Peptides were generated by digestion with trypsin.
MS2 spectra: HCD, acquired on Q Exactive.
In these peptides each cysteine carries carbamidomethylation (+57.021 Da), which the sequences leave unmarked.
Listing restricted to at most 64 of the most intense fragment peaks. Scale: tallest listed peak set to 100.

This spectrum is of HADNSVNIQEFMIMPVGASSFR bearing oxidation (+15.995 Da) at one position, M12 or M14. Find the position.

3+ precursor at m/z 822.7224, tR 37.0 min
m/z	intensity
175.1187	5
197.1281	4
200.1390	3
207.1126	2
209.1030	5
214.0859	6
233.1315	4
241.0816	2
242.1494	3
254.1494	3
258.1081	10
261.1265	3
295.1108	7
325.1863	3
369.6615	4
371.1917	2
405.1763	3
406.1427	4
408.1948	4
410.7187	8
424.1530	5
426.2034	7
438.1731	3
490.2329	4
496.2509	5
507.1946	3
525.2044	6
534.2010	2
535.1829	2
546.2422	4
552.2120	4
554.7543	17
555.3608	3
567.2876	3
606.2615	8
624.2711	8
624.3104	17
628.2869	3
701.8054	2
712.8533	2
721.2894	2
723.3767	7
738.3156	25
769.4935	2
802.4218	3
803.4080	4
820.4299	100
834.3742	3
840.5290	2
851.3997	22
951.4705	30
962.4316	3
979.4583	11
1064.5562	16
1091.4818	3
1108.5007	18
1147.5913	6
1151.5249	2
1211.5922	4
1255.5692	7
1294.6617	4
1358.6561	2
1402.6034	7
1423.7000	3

With the modification on M12 there is a fit to y9 at 951.4705, y10 at 1064.5562 and b12 at 1402.6034; with it on M14 there is not. The site is M12, and the peptide is written HADNSVNIQEFM(ox)IMPVGASSFR.

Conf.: 0.99
Fragment ions:
175.12  y1
197.13  internal-PV
209.10  b2
233.13  internal-M(ox)I-CO
242.15  internal-IQ
254.15  internal-PVG
258.11  internal-QE
261.13  internal-M(ox)I
295.11  internal-FM(ox)
325.19  internal-PVGA
369.66  b7++
371.19  internal-IQE
405.18  internal-QEF
406.14  internal-EFM(ox)-H2O
408.19  internal-FM(ox)I
410.72  y8++
424.15  internal-EFM(ox)
426.20  b8++
438.17  b4
490.23  b9++
496.25  y4
507.19  b5-H2O
525.20  b5
546.24  b10-NH3++
552.21  internal-QEFM(ox)
554.75  b10++
567.29  y5
606.26  b6-H2O
624.27  b6
624.31  y6
628.29  b11++
701.81  b12++
721.29  b7-NH3
723.38  y7
738.32  b7
802.42  y8-H2O
803.41  y8-NH3
820.43  y8
834.37  b8-NH3
851.40  b8
951.47  y9
962.43  b9-NH3
979.46  b9
1064.56  y10
1091.48  b10-NH3
1108.50  b10
1147.59  y11-CH4SO
1211.59  y11
1255.57  b11
1294.66  y12-CH4SO
1358.66  y12
1402.60  b12
1423.70  y13-CH4SO